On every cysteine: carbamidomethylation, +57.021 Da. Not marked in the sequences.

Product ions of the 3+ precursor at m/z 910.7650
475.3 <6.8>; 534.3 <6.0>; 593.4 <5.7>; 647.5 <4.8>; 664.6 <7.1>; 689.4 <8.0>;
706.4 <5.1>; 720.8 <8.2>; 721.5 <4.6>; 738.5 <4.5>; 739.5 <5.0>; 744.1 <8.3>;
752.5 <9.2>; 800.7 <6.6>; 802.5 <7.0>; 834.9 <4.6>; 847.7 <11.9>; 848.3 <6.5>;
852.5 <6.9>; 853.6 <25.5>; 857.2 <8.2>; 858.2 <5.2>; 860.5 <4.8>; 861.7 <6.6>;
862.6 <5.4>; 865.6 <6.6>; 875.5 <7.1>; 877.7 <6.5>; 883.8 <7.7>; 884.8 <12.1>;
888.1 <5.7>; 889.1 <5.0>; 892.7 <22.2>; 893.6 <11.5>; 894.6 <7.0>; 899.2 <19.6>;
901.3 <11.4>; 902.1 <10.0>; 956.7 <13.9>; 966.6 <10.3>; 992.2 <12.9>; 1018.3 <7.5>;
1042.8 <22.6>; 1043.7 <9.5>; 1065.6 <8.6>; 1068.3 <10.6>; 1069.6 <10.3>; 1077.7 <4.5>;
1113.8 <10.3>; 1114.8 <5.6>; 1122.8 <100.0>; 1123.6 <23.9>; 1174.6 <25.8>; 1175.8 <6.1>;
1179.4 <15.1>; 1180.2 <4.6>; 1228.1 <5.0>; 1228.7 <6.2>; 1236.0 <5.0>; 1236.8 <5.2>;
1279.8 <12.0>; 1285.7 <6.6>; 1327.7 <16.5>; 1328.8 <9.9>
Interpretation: ATSNICTAQALLANM[Oxidation]SAMYAVYHGR
Posterior probability: 75%
Lower-ranked matches: ATSNICTAQALLANMSAM[Oxidation]YAVYHGR (25%)
Matched peaks (top candidate): y13²⁺ 744.1 | y14²⁺ 800.7 | y23³⁺ 853.6 | y15²⁺ 857.2 | y7 865.6 | y16²⁺ 892.7 | y17²⁺ 956.7 | y18²⁺ 992.2 | y19²⁺ 1042.8 | y20²⁺ 1122.8 | y21²⁺ 1179.4 | y22²⁺ 1236.0 | y23²⁺ 1279.8

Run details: The sample analysed here came from Magallana gigas. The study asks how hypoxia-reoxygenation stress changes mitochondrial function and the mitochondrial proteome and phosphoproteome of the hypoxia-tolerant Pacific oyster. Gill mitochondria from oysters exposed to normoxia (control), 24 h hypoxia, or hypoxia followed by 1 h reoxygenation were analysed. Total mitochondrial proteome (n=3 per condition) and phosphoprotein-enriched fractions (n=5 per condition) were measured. Sample details: material: gill mitochondria; extract: phosphoprotein-enriched mitochondrial proteins. Proteins were digested with trypsin. Fragment masses are of low resolution, good to about 0.5 m/z.